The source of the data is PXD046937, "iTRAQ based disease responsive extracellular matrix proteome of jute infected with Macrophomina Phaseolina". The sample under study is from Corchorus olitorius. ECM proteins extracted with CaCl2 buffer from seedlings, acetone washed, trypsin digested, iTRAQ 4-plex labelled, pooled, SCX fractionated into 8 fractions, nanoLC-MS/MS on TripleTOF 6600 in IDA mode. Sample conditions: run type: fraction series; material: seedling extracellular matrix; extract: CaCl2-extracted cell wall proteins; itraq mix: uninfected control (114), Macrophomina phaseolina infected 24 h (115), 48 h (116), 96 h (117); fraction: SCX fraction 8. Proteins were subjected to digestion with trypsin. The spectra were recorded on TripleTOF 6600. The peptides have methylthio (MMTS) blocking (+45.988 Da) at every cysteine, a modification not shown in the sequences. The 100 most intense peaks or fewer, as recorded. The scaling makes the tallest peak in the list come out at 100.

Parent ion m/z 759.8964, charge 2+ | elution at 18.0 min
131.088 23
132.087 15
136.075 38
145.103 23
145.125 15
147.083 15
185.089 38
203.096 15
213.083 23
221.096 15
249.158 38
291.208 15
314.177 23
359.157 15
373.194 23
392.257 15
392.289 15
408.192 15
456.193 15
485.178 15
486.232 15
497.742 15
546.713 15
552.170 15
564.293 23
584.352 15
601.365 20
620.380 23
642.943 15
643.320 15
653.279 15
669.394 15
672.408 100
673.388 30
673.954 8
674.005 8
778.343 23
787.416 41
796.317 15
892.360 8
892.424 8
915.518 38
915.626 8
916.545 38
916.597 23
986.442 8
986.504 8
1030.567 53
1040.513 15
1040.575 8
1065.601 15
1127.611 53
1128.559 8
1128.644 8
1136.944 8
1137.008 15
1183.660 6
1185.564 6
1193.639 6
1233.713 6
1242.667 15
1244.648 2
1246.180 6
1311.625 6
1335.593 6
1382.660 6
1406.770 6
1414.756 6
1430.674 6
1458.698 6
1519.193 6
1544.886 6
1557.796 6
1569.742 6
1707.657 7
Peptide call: LYDPDKDALEALR, 99%
Molecular formula: C67H107N17O23 | Monoisotopic mass: 1517.7726 Da | Mass error: +3.7 ppm | Backbone bonds with an ion: 7 of 12 | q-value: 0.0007 | Protein: glucan endo-1,3-beta-D-glucosidase (COLO4_21320, A0A1R3IU39) | Residues: 41-53 | Protein's organism: Corchorus olitorius | Residues whose order the peaks leave open: L1-Y2, L9-R13
Peak assignments: 601.365 y5+; 672.408 y6+; 787.416 y7+; 915.518 y8+; 1030.567 y9+; 1127.611 y10+; 564.293 y10++; 1242.667 y11+; 584.352 y5-NH3+; 249.158 a2+; 314.177 internal ALE; 359.157 internal DKD; 136.075 immonium Y